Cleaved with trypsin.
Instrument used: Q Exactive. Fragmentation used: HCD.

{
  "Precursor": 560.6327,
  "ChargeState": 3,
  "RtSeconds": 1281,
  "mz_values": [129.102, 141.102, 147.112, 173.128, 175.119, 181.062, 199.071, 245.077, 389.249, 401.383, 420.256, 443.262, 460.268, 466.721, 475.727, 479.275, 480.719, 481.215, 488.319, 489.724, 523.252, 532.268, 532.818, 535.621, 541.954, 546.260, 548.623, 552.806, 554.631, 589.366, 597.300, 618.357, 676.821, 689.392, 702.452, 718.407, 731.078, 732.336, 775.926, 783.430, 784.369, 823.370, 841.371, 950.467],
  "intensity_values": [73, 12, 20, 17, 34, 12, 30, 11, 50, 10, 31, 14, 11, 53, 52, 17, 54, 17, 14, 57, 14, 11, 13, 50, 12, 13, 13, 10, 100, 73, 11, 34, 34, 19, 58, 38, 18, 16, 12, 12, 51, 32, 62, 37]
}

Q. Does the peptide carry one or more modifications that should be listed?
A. Yes, it carries a diglycine remnant of ubiquitin on K13.

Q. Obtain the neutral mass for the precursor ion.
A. 1678.876 Da [(m/z − 1.00728) × 3].

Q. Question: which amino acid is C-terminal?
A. Lysine (K)

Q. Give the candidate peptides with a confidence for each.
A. EDSQRPGAHLTVK[+114.0429]K (0.99)

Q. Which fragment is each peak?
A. 129.102 (y1-H2O), 147.112 (y1), 245.077 (b2), 389.249 (y2), 420.256 (y6^2), 443.262 (int TVK[+114.0429]), 479.275 (y12^3), 480.719 (b9-H2O^2), 481.215 (b9-NH3^2), 488.319 (y3), 489.724 (b9^2), 532.818 (y9^2), 546.260 (b10^2), 554.631 (parent-H2O^3), 589.366 (y4), 702.452 (y5), 718.407 (y12^2), 775.926 (y13^2), 823.370 (b8-H2O), 841.371 (b8)